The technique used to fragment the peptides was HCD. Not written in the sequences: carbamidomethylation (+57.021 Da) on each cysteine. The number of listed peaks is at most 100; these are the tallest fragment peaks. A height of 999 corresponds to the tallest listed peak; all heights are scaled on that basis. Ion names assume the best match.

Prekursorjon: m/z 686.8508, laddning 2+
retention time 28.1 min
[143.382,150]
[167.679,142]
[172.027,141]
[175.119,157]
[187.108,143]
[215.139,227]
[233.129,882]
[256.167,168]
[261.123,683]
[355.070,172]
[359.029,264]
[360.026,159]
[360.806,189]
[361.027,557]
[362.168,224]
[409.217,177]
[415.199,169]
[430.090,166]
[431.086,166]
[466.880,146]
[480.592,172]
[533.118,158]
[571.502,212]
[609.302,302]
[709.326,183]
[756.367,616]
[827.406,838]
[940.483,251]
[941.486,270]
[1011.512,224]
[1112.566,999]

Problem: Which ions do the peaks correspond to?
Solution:
* 175.119 = y1+ +R
* 409.217 = y3+ +YA
* 609.302 = y5+ +AE
* 756.367 = y6+ +F
* 827.406 = y7+ +A
* 940.483 = y8+ +L
* 1011.512 = y9+ +A
* 1112.566 = y10+ +T
* 261.123 = b2+ +PY
* 362.168 = b3+ +T
* 415.199 = b4-H2O+
* 233.129 = a2+
* 256.167 = ALA internal
* 941.486 = y8+ M+1

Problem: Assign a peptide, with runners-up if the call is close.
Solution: PYTALAFAEYAR
Posterior probability: 0.99

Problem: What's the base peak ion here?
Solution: Peak m/z 1112.566 -> y10+: the last 10 residues (TALAFAEYAR), charge 1+.

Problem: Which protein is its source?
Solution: Klotho (KL, Q9UEF7), residues 660 to 671.

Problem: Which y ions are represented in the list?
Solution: y1, y3, y5, y6, y7, y8, y9 and y10.